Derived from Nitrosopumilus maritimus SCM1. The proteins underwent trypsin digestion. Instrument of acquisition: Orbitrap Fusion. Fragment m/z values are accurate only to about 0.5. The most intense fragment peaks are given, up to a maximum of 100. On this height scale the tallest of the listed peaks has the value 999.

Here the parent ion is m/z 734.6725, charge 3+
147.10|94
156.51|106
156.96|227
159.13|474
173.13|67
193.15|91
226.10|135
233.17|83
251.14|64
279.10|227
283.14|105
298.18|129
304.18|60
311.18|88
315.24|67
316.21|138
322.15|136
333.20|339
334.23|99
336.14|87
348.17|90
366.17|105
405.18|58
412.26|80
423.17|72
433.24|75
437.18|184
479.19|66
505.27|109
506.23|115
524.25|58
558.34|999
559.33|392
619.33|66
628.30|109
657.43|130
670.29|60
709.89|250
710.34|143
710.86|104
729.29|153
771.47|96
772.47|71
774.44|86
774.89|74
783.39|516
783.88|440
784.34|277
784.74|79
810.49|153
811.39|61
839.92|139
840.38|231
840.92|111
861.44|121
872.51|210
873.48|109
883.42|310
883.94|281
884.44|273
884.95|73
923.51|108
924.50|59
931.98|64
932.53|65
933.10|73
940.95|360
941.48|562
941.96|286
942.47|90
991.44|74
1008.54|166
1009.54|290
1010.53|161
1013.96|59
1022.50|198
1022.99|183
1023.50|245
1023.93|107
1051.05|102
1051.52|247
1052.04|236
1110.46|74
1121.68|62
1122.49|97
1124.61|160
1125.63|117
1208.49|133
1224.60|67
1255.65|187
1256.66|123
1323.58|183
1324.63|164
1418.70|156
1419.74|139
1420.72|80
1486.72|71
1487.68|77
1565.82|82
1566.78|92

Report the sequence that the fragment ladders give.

The neutral mass calculated from the precursor m/z 734.6725 and charge 3+ is 2200.996 Da.

We read the y series from the C-terminus, starting from water plus a proton (19.018):
y1 147.10: +128.08 = K/Q
y2 333.20: +186.10 = W
y4 558.34: +225.14 = a gap consistent with K/Q + P
y5 657.43: +99.09 = V
y6 771.47: +114.04 = N
y7 872.51: +101.04 = T
y8 1009.54: +137.03 = H
y9 1124.61: +115.07 = D
y10 1255.65: +131.04 = M
y11 1418.70: +163.05 = Y
y12 1565.82: +147.12 = F
Gap from the last y ion to MH+: 636.18 = an unassigned stretch

b series | from N-terminus | start H+ (1.007):
b ion 322.15: +321.14 = an unassigned stretch
b ion 437.18: +115.03 = D
b ion 524.25: +87.07 = S

From b 524.25, y 1565.82 and the neutral mass: 112.94 = L/I

Reading, N- to C-terminus: [gap 321.14]DSLFYMDHTNV[gap 225.14]W(K/Q) (unresolved stretches are given as masses). Mass does not tell L from I, so L stands for either.

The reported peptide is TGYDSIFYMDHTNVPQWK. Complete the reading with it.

321.14 Da is TGY, whose residues add up to 321.132.
225.14 Da is PQ, whose residues add up to 225.111.
The whole peptide comes to 2200.989 Da, against 2200.996 measured.

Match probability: 99%
Assigned peaks: 147.10 is y1, 333.20 is y2, 558.34 is y4, 657.43 is y5, 771.47 is y6, 872.51 is y7, 1009.54 is y8, 505.27 is y8 2+, 1124.61 is y9, 1255.65 is y10, 628.30 is y10 2+, 1418.70 is y11, 709.89 is y11 2+, 1565.82 is y12, 783.39 is y12 2+, 840.38 is y13 2+, 883.42 is y14 2+, 940.95 is y15 2+, 1022.50 is y16 2+, 1051.05 is y17 2+, 322.15 is b3, 437.18 is b4, 524.25 is b5, 315.24 is y2-H2O, 316.21 is y2-NH3, 991.44 is y8-H2O, 774.44 is y12-H2O 2+, 931.98 is y15-H2O 2+, 304.18 is b3-H2O, 506.23 is b5-H2O, 559.33 is y4 13C, 873.48 is y7 13C, 1010.53 is y8 13C, 1125.63 is y9 13C, 1256.66 is y10 13C, 1419.74 is y11 13C, 1566.78 is y12 13C